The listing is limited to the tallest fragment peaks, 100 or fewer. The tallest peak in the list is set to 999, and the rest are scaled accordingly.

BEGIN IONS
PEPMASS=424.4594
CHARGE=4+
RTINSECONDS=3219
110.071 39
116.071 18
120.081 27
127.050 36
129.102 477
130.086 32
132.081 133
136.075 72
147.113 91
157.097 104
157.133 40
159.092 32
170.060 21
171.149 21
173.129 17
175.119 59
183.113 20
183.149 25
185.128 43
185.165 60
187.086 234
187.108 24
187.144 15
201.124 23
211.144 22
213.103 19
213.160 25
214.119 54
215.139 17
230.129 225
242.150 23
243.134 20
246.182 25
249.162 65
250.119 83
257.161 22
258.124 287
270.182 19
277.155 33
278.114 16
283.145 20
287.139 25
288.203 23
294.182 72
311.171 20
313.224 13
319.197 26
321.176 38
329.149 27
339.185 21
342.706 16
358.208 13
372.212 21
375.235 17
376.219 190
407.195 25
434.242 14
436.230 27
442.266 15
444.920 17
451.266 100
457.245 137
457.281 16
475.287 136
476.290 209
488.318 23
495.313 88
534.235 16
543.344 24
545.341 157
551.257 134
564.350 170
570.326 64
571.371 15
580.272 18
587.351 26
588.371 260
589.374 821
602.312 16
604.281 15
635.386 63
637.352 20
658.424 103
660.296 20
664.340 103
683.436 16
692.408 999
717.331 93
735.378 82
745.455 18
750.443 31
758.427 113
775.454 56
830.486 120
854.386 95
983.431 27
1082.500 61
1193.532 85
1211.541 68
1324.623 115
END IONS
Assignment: GDVVLEVEHHEFER 90%
Modified residues: none
Formula: C74H111N21O25
Backbone bonds with an ion: 8 of 13
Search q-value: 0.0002
Explained peaks: y(1)+ +R 175.119 | y(4)+ +EFE 580.272 | y(5)+ +H 717.331 | y(6)+ +H 854.386 | y(7)+ +E 983.431 | y(8)+ +V 1082.500 | y(9)+ +E 1211.541 | y(10)+ +L 1324.623 | y(9)-H2O+ 1193.532 | imm(H) 110.071 | imm(F) 120.081

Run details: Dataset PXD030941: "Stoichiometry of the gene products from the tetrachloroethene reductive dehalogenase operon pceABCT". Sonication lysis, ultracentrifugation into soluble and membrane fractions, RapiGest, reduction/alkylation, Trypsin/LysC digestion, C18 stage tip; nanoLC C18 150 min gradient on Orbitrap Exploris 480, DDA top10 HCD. Protease used: trypsin. MS/MS acquired on Orbitrap Exploris 480.